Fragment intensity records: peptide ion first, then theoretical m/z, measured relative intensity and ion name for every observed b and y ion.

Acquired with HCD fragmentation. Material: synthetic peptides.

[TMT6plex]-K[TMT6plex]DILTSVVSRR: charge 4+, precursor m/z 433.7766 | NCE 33
166.1137 1 y2^2+
175.1190 56 y1
209.6297 5 y3^2+
259.1639 17 y4^2+
294.2177 8 b1^2+
308.6981 9 y5^2+
331.2201 4 y2
351.7312 100 b2^2+
402.7379 9 y7^2+
408.2732 63 b3^2+
418.2521 32 y3
459.2800 15 y8^2+
464.8152 47 b4^2+
515.3391 34 b5^2+
515.8220 53 y9^2+
517.3205 25 y4
519.9958 33 b10^3+
558.8551 67 b6^2+
573.3355 10 y10^2+
608.3893 18 b7^2+
616.3889 4 y5
657.9235 3 b8^2+
701.4395 3 b9^2+
703.4210 4 y6
804.4686 3 y7

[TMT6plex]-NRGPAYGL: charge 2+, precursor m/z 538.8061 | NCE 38
132.1019 53 y1
189.1234 100 y2
327.6979 22 b4^2+
344.2131 19 b1
352.1867 44 y3
363.2164 89 b5^2+
444.7481 97 b6^2+
473.2588 89 b7^2+
500.3142 31 b2
520.2766 22 y5
557.3357 14 b3
577.2980 17 y6
725.4256 33 b5
733.3992 14 y7
888.4889 14 b6
945.5104 8 b7

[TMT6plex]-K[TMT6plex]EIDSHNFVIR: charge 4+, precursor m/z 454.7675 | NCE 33
175.1190 15 y1
288.2030 12 y2
294.2177 2 b1^2+
358.7390 8 b2^2+
387.2714 18 y3
390.2291 7 b6^3+
393.2245 6 y6^2+
415.2810 5 b3^2+
428.2434 25 b7^3+
436.7405 10 y7^2+
472.7945 100 b4^2+
477.2662 4 b8^3+
516.3105 55 b5^2+
534.3398 27 y4
584.8400 10 b6^2+
641.8615 2 b7^2+
648.3828 32 y5

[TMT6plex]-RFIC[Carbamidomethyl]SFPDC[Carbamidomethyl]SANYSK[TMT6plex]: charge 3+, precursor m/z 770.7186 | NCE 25
313.6892 3 y3^2+
323.7155 3 b3^2+
370.7107 2 y4^2+
376.2757 18 y1
386.2713 3 b1
403.7309 3 b4^2+
447.2469 8 b5^2+
463.3078 55 y2
520.7811 31 b6^2+
529.7606 3 y7^2+
569.3074 8 b7^2+
626.3711 35 y3
626.8209 100 b8^2+
635.8004 36 y9^2+
646.4238 4 b3
706.8362 29 b9^2+
709.3346 5 y10^2+
740.4140 51 y4
750.3523 33 b10^2+
785.8708 39 b11^2+
811.4511 19 y5
842.8923 57 b12^2+
893.4865 5 b5
898.4832 16 y6
924.4240 34 b13^2+
967.9400 7 b14^2+
1040.5549 33 b6
1058.5138 33 y7
1173.5408 6 y8
1252.6346 4 b8
1270.5935 17 y9

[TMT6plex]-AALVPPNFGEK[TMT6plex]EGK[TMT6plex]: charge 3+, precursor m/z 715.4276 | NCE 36
301.2073 12 b1
372.2444 21 b2
376.2757 4 y1
433.2972 8 y2
460.3025 8 y4^2+
485.3285 56 b3
524.8238 2 y5^2+
553.3345 5 y6^2+
562.3398 5 y3
584.3969 65 b4
626.8687 6 y7^2+
683.8902 5 y8^2+
732.4166 17 y9^2+
780.9429 100 y10^2+
791.9715 1 b11^2+
830.4772 8 y11^2+
856.4928 2 b12^2+
887.0192 2 y12^2+
892.5453 1 b7
919.5977 3 y4
922.5377 3 y13^2+
1048.6403 1 y5
1105.6617 4 y6
1252.7301 3 y7
1366.7731 3 y8
1463.8258 7 y9
1560.8787 12 y10

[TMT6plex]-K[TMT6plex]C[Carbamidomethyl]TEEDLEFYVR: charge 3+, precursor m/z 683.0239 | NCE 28
175.1190 52 y1
274.1874 4 y2
294.2177 11 b1^2+
374.2330 11 b2^2+
424.7569 15 b3^2+
437.2507 6 y3
489.2781 27 b4^2+
553.7994 15 b5^2+
584.3191 36 y4
587.4281 4 b1
611.3129 100 b6^2+
667.8550 24 b7^2+
713.3617 7 y5
732.3762 91 b8^2+
805.9105 38 b9^2+
826.4457 34 y6
887.4421 21 b10^2+
936.9763 8 b11^2+
941.4727 4 y7
1070.5153 7 y8
1199.5579 3 y9

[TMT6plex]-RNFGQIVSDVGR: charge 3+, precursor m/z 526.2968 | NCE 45
175.1190 83 y1
193.6393 10 b1^2+
232.1404 28 y2
250.6608 5 b2^2+
331.2088 100 y3
352.7057 13 b4^2+
373.2138 5 y7^2+
416.7350 51 b5^2+
446.2358 11 y4
473.2770 19 b6^2+
500.3142 2 b2
522.8112 8 b7^2+
533.2678 37 y5
566.3273 8 b8^2+
623.8407 12 b9^2+
632.3362 30 y6
704.4041 23 b4
745.4203 11 y7
832.4627 26 b5
930.5003 6 y9
945.5468 4 b6

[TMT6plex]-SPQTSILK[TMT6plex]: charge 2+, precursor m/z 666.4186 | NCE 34
317.2022 100 b1
376.2757 48 y1
414.2550 1 b2
489.3598 28 y2
508.3211 18 y7^2+
542.3136 11 b3
602.4438 11 y3
643.3613 8 b4
689.4759 17 y4
730.3933 10 b5
790.5236 19 y5
843.4774 11 b6
918.5822 4 y6
956.5614 9 b7
1015.6349 48 y7

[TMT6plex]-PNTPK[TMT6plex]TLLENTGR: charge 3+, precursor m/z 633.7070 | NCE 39
175.1190 100 y1
232.1404 11 y2
333.1881 16 y3
441.2659 44 b2
447.2310 64 y4
498.8158 28 b5^2+
542.3136 50 b3
549.3396 51 b6^2+
576.2736 21 y5
605.8817 82 b7^2+
630.8773 10 y9^2+
662.4236 62 b8^2+
679.4037 91 y10^2+
689.3577 30 y6
726.9449 63 b9^2+
729.9275 34 y11^2+
783.9664 34 b10^2+
786.9490 17 y12^2+
802.4418 20 y7
903.4894 21 y8
1357.8000 14 y10

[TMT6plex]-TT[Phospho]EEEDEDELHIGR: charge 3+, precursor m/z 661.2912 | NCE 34
175.1190 34 y1
232.1404 57 y2
241.6453 59 y4^2+
298.1874 14 y5^2+
331.2179 14 b1
345.2245 67 y3
362.7086 8 y6^2+
420.2221 17 y7^2+
482.2834 100 y4
484.7434 12 y8^2+
512.2319 10 b2
542.2569 8 y9^2+
595.3674 43 y5
606.7782 7 y10^2+
641.2745 14 b3
724.4100 32 y6
770.3171 30 b4
839.4370 30 y7
899.3597 18 b5
968.4796 12 y8
1014.3866 21 b6
1083.5065 13 y9
1143.4292 6 b7
1258.4562 8 b8
1387.4988 8 b9
1500.5828 5 b10

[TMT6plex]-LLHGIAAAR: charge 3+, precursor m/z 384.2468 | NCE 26
175.1190 13 y1
246.1561 3 y2
297.2023 72 b3^2+
317.1932 15 y3
325.7130 86 b4^2+
343.2543 23 b1
348.2010 13 y7^2+
382.2550 13 b5^2+
388.2303 90 y4
404.7430 1 y8^2+
417.7736 10 b6^2+
453.2921 3 b7^2+
456.3383 100 b2
501.3144 25 y5
558.3358 84 y6
593.3973 6 b3
650.4187 12 b4
695.3947 2 y7

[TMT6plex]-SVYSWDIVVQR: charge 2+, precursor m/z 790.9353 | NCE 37
175.1190 38 y1
303.1775 7 y2
317.2022 30 b1
402.2459 6 y3
416.2707 25 b2
501.3144 5 y4
579.3340 19 b3
614.3984 65 y5
666.3660 19 b4
729.4254 8 y6
852.4453 6 b5
915.5047 9 y7
967.4723 100 b6
1002.5367 19 y8
1080.5563 33 b7
1165.6000 25 y9
1179.6248 19 b8
1264.6685 11 y10
1278.6931 4 b9
1406.7517 9 b10